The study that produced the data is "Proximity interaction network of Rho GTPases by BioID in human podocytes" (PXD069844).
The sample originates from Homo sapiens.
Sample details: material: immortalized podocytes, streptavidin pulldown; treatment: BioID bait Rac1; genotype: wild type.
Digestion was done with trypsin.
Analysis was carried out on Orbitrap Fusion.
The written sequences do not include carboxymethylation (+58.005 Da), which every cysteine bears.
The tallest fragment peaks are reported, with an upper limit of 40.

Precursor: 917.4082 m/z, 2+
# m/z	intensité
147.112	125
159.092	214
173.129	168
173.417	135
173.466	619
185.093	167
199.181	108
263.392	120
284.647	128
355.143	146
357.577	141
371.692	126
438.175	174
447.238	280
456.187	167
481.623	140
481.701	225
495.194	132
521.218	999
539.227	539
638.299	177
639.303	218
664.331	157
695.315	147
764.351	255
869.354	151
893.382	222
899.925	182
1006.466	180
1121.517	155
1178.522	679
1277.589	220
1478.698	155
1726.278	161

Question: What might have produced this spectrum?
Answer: (-17.03)-QGWTTVGDLEGCVHYK, 0.99

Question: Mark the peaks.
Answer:
y10: 1178.52
b5-H2O: 539.23
y3: 447.24
y6: 764.35
y7: 893.38
y11: 1277.59
y11²⁺: 639.30
imm. W: 159.09
y8: 1006.47
b6-H2O: 638.30
b4-H2O: 438.18
b4: 456.19
y9: 1121.52
b7-H2O: 695.32
b3: 355.14
y1: 147.11

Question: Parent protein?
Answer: Mitogen-activated protein kinase kinase kinase kinase 4 (MAP4K4, O95819), residues 1012 to 1027.

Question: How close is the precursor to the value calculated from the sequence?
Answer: The m/z calculates to 917.4093, so the error is -1.1 ppm.